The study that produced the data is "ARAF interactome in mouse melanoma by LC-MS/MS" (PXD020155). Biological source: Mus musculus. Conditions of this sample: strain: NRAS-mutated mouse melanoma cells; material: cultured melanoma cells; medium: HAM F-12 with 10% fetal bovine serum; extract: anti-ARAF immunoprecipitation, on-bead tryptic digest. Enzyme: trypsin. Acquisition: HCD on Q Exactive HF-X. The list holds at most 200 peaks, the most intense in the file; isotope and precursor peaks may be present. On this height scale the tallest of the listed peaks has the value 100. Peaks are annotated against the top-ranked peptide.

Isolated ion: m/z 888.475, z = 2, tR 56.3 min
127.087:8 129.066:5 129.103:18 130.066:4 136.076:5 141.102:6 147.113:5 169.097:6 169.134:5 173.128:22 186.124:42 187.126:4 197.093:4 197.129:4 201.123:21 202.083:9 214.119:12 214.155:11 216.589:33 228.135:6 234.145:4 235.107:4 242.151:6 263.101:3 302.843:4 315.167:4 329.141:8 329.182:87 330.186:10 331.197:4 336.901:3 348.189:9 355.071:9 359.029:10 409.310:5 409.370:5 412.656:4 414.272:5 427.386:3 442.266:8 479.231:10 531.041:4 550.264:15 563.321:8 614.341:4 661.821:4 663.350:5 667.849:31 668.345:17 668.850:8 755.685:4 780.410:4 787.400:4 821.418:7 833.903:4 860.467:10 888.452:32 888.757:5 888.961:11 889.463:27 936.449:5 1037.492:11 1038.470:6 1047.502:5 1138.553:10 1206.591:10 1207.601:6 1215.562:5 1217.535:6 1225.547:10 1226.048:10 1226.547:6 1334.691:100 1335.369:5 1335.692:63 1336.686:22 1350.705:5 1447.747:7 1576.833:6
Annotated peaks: y11 = 1334.691 | b3 = 329.182 | y11 M+1 = 1335.692 | y11^2 = 667.849 | a2 = 173.128 | y11 M+2 = 1336.686 | b2 = 201.123 | y1-H2O = 129.103 | y11^2 M+1 = 668.345 | internal-QI-CO = 214.155 | y9 = 1138.553 | b3 M+1 = 330.186 | y7 = 860.467 | y11^2 M+2 = 668.850 | b4 = 442.266 | y12 = 1447.747 | internal-QI = 242.151 | internal-VQ = 228.135 | Y immonium = 136.076 | y1 = 147.113 | internal-PV-CO = 169.134 | a4 = 414.272 | internal-PV = 197.129 | internal-DF-CO = 235.107 | y5 = 614.341 | internal-DF = 263.101
Proposed peptide: TVQIPVYDFVSHSRK (very strong)
Modified residues: none
Elemental formula: C81H126N22O23
Matched intensity: 53%
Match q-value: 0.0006
Protein: Uridine-cytidine kinase 2 (Uck2, Q99PM9)
Position in protein: 106-120
Precursor neutral mass: 1774.935 Da
Order taken from the database: T1-V2, P5-V6, Y7-D8, F9-V10, S11-R14